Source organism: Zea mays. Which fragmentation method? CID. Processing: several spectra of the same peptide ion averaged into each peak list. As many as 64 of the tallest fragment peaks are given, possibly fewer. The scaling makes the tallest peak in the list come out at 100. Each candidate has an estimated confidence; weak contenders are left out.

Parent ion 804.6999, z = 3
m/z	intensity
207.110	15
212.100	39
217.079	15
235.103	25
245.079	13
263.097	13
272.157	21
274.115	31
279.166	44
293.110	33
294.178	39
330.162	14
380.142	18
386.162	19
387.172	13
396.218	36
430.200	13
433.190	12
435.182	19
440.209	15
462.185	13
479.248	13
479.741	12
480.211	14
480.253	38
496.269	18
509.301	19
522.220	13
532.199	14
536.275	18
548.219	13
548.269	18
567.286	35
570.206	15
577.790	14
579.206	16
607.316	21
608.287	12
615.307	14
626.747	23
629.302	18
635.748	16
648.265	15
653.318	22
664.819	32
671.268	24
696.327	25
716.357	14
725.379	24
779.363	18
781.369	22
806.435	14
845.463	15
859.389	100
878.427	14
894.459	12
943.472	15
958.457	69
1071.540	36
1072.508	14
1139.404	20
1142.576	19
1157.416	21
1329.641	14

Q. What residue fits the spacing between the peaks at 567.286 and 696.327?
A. Measured gap 129.041 versus residue mass 129.043: a match to glutamate (E).

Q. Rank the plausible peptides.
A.
- YAGTSWC[Carbamidomethyl]DESLALVYESWFK (confident)

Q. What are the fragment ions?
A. y2 (294.178), y3 (480.253), y4 (567.286), y5 (696.327), y6 (859.389), y6++ (430.200), y7 (958.457), y8 (1071.540), y8++ (536.275), y9 (1142.576), b2 (235.103), b10 (1157.416), b3-H2O (274.115), b6-H2O (648.265), b10-H2O (1139.404), a2 (207.110), internal ES (217.079), internal DE (245.079), internal SLA (272.157), internal YE (293.110), internal ESL (330.162), internal YES (380.142)

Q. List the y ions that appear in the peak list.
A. y2, y3, y4, y5, y6, y7, y8 and y9.

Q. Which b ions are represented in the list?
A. b2 and b10.